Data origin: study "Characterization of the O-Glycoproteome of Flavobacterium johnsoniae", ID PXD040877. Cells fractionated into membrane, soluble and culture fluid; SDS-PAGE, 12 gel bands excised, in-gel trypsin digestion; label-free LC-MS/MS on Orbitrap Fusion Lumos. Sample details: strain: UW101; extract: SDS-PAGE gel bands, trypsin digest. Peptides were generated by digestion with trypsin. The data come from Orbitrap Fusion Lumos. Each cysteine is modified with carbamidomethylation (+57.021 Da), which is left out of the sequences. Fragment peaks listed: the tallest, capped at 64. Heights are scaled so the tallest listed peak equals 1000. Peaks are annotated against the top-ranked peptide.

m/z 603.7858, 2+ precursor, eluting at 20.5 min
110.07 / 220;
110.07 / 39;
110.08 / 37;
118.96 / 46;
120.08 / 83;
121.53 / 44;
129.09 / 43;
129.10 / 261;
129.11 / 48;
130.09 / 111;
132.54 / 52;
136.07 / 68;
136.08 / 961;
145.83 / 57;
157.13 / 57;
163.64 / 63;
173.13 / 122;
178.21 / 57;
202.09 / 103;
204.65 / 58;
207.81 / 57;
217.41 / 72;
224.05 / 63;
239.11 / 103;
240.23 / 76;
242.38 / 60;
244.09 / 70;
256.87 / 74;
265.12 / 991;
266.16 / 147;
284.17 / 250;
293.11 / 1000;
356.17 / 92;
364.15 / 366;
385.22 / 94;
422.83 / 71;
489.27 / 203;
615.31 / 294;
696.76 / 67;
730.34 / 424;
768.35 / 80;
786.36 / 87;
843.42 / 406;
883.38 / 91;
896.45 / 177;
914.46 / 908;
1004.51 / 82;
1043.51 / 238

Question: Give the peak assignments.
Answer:
284.17 → y2
385.22 → y3
615.31 → y5
730.34 → y6
843.42 → y7
914.46 → y8
1043.51 → y9
293.11 → b2
364.15 → b3
129.10 → y1-H2O
130.09 → y1-NH3
266.16 → y2-H2O
896.45 → y8-H2O
265.12 → a2
239.11 → int. TH
110.07 → H immonium
136.08 → Y immonium

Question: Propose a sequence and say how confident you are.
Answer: YEALDTETHK
Conf.: high